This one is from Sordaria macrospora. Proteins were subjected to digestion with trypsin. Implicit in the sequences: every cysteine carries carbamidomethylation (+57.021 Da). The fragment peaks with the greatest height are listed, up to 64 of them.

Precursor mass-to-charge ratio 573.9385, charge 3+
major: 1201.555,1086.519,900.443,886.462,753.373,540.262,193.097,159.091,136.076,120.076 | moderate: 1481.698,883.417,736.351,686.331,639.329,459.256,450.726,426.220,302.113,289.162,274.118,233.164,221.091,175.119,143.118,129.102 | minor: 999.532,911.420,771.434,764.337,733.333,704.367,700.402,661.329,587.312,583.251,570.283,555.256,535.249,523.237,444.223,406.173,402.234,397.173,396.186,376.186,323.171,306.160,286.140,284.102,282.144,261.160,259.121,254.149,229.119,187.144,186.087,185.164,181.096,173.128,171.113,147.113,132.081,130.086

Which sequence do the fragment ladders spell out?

Precursor m/z 573.9385 at 3+ works out to 1718.794 Da neutral mass.

y series, reading in from the C-terminus, initial value water plus a proton (19.018):
y1 175.119: +156.101 = R
y2 289.162: +114.043 = N
y3 426.220: +137.058 = H
y4 540.262: +114.042 = N
y5 639.329: +99.067 = V
y6 753.373: +114.044 = N
y7 900.443: +147.070 = F
y8 1086.519: +186.076 = W
y9 1201.555: +115.036 = D
Spacing between the final y ion and MH+: 518.25 = a gap of unknown composition

b series from the N-terminal end, starting value H+ (1.007):
b2 221.091: +220.084 = maybe G + Y; order not shown
b4 406.173: +185.082 = maybe A + N, or G + Q; order not shown

b 406.173 plus y 1201.555 differs from the neutral mass plus two protons by 113.08 = L/I

Combined: {220.084}{185.082}LDWFNVNHNR. These steps give only the mass of each gap. Mass does not tell L from I, so L stands for either.

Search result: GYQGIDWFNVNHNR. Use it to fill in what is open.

- GY: calculated 220.085, observed 220.084
- QG: calculated 185.080, observed 185.082
Its calculated mass is 1718.791 Da, and the precursor gives 1718.794.

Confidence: 99%
Fragment annotation: 175.119: y1; 289.162: y2; 426.220: y3; 540.262: y4; 639.329: y5; 753.373: y6; 900.443: y7; 450.726: y7²⁺; 1086.519: y8; 1201.555: y9; 686.331: y11²⁺; 221.091: b2; 406.173: b4; 523.237: y4-NH3; 736.351: y6-NH3; 883.417: y7-NH3; 535.249: y8-NH3²⁺; 1481.698: y12-H2O; 764.337: b13-H2O²⁺; 193.097: a2; 143.118: int. GI-CO; 171.113: int. GI; 186.087: int. QG; 229.119: int. ID; 274.118: int. DW-CO; 286.140: int. GID; 302.113: int. DW; 136.076: immonium Y; 159.091: immonium W